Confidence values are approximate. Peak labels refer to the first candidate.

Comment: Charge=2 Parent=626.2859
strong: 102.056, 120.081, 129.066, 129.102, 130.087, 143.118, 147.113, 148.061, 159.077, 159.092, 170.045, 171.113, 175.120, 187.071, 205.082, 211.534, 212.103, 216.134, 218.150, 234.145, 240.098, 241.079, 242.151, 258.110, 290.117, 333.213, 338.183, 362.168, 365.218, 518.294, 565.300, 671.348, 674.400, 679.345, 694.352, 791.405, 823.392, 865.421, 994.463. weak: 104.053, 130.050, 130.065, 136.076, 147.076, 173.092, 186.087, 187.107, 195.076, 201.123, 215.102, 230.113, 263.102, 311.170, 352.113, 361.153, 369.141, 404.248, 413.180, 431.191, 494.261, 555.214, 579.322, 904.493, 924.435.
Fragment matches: a1 at 102.056; Imm-F at 120.081; y1-H2O at 129.102; y1-NH3 at 130.087; y1 at 147.113; Imm-W at 159.092; y2-NH3 at 201.123; y2 at 218.150; a2 at 230.113; b2-H2O at 240.098; b2-NH3 at 241.079; b2 at 258.110; y3 at 365.218; b3-H2O at 369.141; y4 at 494.261; y5 at 565.300; y6 at 679.345; y7 at 865.421; y8 at 994.463
Assignment: EQEWNAQ[Deamidated]FAK
Probability: 0.99
Other possibilities: none found
PTMs: deamidation on Q7; Elemental formula: C56H78N14O19; Calculated monoisotopic mass: 1250.5568 Da; Mass error: +0.4 ppm; Share of listed intensity explained: 38%; Cleavages seen: 8 of 9; Protein: Transketolase (tkt, P45694); Location: 308-317; Protein's organism: Bacillus subtilis; Order not shown by the fragments: E1-Q2

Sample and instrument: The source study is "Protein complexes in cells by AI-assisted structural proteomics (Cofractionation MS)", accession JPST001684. Taxon: Bacillus subtilis subsp. subtilis str. 168. Conditions of this sample: strain: 168. Protease used: trypsin. Instrument: Q Exactive.